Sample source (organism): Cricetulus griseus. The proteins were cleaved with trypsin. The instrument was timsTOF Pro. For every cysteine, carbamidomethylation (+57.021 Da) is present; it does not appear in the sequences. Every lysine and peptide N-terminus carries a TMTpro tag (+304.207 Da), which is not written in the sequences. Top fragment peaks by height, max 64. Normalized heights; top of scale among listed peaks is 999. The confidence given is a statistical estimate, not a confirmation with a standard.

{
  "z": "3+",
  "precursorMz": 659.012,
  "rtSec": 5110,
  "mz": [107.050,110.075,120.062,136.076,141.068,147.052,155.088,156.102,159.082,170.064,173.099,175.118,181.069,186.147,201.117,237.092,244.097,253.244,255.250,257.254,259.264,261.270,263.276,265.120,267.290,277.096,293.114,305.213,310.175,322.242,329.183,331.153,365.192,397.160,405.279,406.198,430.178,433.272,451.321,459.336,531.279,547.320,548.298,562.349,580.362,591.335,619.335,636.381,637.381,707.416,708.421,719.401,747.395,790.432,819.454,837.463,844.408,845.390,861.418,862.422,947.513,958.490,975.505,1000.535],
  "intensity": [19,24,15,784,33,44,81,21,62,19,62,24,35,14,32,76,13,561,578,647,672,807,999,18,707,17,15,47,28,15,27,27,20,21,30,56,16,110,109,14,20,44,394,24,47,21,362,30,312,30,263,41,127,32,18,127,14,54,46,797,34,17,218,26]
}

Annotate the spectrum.
451.321 (y1); 580.362 (y2); 637.381 (y3); 708.421 (y4); 837.463 (y5); 1000.535 (y6); 433.272 (b1); 548.298 (b2); 619.335 (b3); 747.395 (b4); 862.422 (b5); 975.505 (b6); 562.349 (y2-H2O); 819.454 (y5-H2O); 844.408 (b5-H2O); 845.390 (b5-NH3); 405.279 (a1); 719.401 (a4); 947.513 (a6); 406.198 (internal-LYE); 136.076 (Y immonium); 305.213 (cleaved tag)

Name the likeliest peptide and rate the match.
QDAQDLYEAGEK - 0.99